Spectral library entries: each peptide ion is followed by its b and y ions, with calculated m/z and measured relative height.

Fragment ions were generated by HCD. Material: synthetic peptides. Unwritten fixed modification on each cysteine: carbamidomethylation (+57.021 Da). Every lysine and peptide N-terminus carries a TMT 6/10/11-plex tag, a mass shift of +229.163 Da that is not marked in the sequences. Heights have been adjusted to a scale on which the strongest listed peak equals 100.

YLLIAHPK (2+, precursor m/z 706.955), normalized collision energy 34
376.276		10 "y1+"
393.234		17 "b1+"
470.795		1 "b6++"
473.328		100 "y2+"
506.318		24 "b2+"
510.842		2 "y7++"
610.387		14 "y3+"
619.402		32 "b3+"
681.424		17 "y4+"
732.486		27 "b4+"
794.509		11 "y5+"
803.523		38 "b5+"
907.593		7 "y6+"
940.582		16 "b6+"
1020.677		5 "y7+"

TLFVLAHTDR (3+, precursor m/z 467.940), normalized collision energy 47
175.119		53 "y1+"
264.630		9 "y4++"
290.146		7 "y2+"
331.218		72 "b1+"
391.194		19 "y3+"
444.302		100 "b2+"
528.253		10 "y4+"
591.370		67 "b3+"
599.290		13 "y5+"
690.439		13 "b4+"
712.374		5 "y6+"
803.523		2 "b5+"

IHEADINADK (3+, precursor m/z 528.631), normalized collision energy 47
240.660		65 "b2++"
305.182		77 "b3++"
340.700		26 "b4++"
343.254		85 "b1+"
376.276		69 "y1+"
398.214		56 "b5++"
480.313		100 "b2+"
491.303		32 "y2+"
562.340		26 "y3+"
609.356		24 "b3+"
676.383		16 "y4+"
680.393		8 "b4+"
789.467		1 "y5+"
795.420		37 "b5+"

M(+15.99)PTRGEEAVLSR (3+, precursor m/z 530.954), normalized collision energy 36
175.119		99 "y1+"
237.655		2 "y4++"
262.151		20 "y2+"
366.207		10 "b4++"
375.235		37 "y3+"
377.206		23 "b1+"
394.718		1 "b5++"
459.239		7 "b6++"
474.303		33 "y4+"
508.778		29 "y9++"
523.761		12 "b7++"
545.341		63 "y5+"
559.279		23 "b8++"
575.306		4 "b3+"
607.828		100 "y11++"
608.813		39 "b9++"
665.355		13 "b10++"
674.383		42 "y6+"
708.871		7 "b11++"
803.426		9 "y7+"
860.447		46 "y8+"
1117.551		2 "b8+"
1214.649		1 "y11+"
1216.619		2 "b9+"

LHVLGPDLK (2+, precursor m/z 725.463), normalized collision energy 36
343.254		62 "b1+"
376.276		100 "y1+"
480.313		100 "b2+"
489.360		69 "y2+"
554.340		15 "y8++"
579.382		62 "b3+"
692.466		23 "b4+"
701.440		15 "y4+"
749.487		15 "b5+"
758.461		77 "y5+"
871.545		69 "y6+"
970.613		38 "y7+"
1107.672		46 "y8+"

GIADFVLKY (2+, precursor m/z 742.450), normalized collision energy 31
287.192		15 "b1+"
400.276		28 "b2+"
471.313		14 "b3+"
539.339		32 "y2+"
586.340		94 "b4+"
651.913		100 "b8++"
652.423		76 "y3+"
733.408		46 "b5+"
751.492		20 "y4+"
832.477		45 "b6+"
898.560		71 "y5+"
945.561		28 "b7+"
1013.587		19 "y6+"
1084.624		31 "y7+"
1197.708		7 "y8+"

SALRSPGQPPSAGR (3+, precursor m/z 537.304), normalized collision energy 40
175.119		40 "y1+"
232.140		5 "y2+"
244.135		9 "y5++"
292.661		25 "y6++"
303.178		5 "y3+"
317.202		11 "b1+"
329.216		40 "b4++"
372.732		8 "b5++"
388.239		28 "b2+"
390.210		9 "y4+"
449.769		16 "b7++"
487.262		53 "y5+"
501.323		28 "b3+"
513.798		78 "b8++"
555.294		3 "y11++"
562.325		17 "b9++"
584.315		100 "y6+"
610.851		5 "b10++"
611.836		4 "y12++"
647.355		8 "y13++"
654.367		19 "b11++"
657.424		3 "b4+"
689.886		8 "b12++"
712.374		11 "y7+"
718.396		19 "b13++"
769.395		16 "y8+"
866.448		44 "y9+"
898.531		6 "b7+"
953.480		22 "y10+"
1026.589		12 "b8+"
1123.642		1 "b9+"

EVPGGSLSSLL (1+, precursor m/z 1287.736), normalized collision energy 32
359.213		71 "b1+"
458.281		100 "b2+"
555.334		9 "b3+"
612.355		12 "b4+"
669.377		13 "b5+"
756.409		30 "b6+"
830.462		76 "y9+"
869.493		29 "b7+"
929.530		13 "y10+"
956.525		27 "b8+"
1043.557		38 "b9+"
1156.641		38 "b10+"

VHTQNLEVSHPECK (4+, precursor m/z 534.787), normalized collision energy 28
233.652		5 "b2++"
284.176		9 "b3++"
329.239		5 "b1+"
348.206		24 "b4++"
376.276		6 "y1+"
381.704		100 "y4++"
405.227		32 "b5++"
443.234		1 "y9+++"
450.234		5 "y5++"
458.916		4 "b10+++"
461.769		16 "b6++"
466.298		21 "b2+"
493.750		8 "y6++"
523.935		3 "y11+++"
526.290		36 "b7++"
534.281		62 "b12+++"
536.306		17 "y2+"
543.284		18 "y7++"
557.617		6 "y12+++"
567.345		6 "b3+"
575.825		7 "b8++"
607.805		32 "y8++"
619.341		6 "b9++"
664.348		14 "y9++"
665.349		11 "y3+"
687.870		7 "b10++"
695.404		2 "b4+"
721.369		33 "y10++"
762.402		16 "y4+"
785.398		2 "y11++"
809.447		1 "b5+"
1150.642		1 "b8+"
1237.674		2 "b9+"